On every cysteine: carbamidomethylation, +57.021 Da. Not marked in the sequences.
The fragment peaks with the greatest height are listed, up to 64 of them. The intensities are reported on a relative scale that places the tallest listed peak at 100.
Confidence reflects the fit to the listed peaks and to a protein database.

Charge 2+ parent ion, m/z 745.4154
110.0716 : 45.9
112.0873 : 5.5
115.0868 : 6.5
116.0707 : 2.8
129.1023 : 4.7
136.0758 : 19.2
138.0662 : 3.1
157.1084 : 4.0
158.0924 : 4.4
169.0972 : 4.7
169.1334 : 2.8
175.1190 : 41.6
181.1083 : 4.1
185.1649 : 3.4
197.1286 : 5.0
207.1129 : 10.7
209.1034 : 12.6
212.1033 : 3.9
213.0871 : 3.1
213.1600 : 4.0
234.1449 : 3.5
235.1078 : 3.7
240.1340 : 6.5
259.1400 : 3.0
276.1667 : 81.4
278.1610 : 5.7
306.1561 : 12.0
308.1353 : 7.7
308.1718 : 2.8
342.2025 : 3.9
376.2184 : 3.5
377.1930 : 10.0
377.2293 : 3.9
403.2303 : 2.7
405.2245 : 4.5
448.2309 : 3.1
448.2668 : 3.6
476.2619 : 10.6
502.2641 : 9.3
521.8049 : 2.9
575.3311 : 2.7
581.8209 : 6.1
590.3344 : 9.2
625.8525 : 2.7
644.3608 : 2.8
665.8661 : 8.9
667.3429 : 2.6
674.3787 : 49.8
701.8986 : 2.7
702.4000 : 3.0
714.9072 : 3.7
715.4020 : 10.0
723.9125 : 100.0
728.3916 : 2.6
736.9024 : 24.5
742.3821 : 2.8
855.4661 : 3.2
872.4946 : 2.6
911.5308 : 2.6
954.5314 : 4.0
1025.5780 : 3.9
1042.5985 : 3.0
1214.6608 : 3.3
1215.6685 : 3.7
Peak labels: 110.0716 is imm. H | 112.0873 is imm. R-NH3 | 115.0868 is a1 | 157.1084 is y1-H2O | 158.0924 is y1-NH3 | 169.0972 is int PA | 175.1190 is y1 | 181.1083 is int AH-CO | 185.1649 is int VI-CO | 209.1034 is int AH | 213.1600 is int VI | 240.1340 is b2 | 259.1400 is y2-NH3 | 276.1667 is y2 | 306.1561 is int PAH | 308.1718 is int HAV | 377.1930 is int PAHA | 448.2309 is b4 | 476.2619 is int PAHAV | 502.2641 is y4 | 521.8049 is y9^2 | 581.8209 is y10-NH3^2 | 590.3344 is y10^2 | 625.8525 is y11^2 | 665.8661 is y12-NH3^2 | 674.3787 is y12^2 | 736.9024 is prec-NH3^2 | 742.3821 is y6-NH3 | 855.4661 is y7-NH3 | 872.4946 is y7 | 954.5314 is y8-NH3 | 1025.5780 is y9-NH3 | 1042.5985 is y9 | 1214.6608 is b11 | 1215.6685 is b11 13C
Likeliest peptide: [Carbamyl]-VPAHAVITRPETR
Match confidence: very likely, 90%
Alternative assignments: -
Modifications: carbamylation on the N-terminus
Formula: C64H108N22O19
Calculated mass: 1488.8161 Da
Cleavages seen: 8 of 12

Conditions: Digestion was done with trypsin. Acquisition: HCD on Q Exactive.